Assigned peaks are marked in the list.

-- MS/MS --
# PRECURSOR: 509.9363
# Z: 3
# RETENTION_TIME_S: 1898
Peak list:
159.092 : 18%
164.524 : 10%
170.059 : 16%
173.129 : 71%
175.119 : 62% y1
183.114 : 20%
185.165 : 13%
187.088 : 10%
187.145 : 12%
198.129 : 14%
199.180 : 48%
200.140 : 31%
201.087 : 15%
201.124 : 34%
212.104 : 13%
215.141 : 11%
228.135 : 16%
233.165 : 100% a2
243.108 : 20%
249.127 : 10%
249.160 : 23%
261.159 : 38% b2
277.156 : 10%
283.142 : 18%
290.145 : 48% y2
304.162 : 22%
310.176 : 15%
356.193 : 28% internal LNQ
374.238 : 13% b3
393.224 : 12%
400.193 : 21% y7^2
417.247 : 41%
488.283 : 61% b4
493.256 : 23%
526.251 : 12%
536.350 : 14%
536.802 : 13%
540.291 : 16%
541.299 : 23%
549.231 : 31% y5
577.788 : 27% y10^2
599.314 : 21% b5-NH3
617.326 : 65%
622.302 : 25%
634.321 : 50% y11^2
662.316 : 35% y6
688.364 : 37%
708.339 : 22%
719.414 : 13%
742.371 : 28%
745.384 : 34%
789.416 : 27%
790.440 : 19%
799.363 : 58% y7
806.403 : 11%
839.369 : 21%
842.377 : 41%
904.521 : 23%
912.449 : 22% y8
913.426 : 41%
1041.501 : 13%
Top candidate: FLLNQLHISGDDR
Match probability: 99%
Formula: C67H106N20O21
Calculated monoisotopic mass: 1526.7841 Da
Share of listed intensity explained: 37%
Cleavages seen: 9 of 12
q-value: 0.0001
Precursor neutral mass: 1526.787 Da
Order not shown by the fragments: F1-L2, S9-D11

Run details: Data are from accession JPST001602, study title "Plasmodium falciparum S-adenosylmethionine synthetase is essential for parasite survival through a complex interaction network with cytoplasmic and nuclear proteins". Sample conditions: organism: Plasmodium falciparum; strain: NF54; extract: streptavidin pull-down of biotinylated proteins; method: nanoLC-MS/MS Orbitrap Exploris 480 DDA positive mode. Digested with trypsin. The spectra were recorded with HCD fragmentation.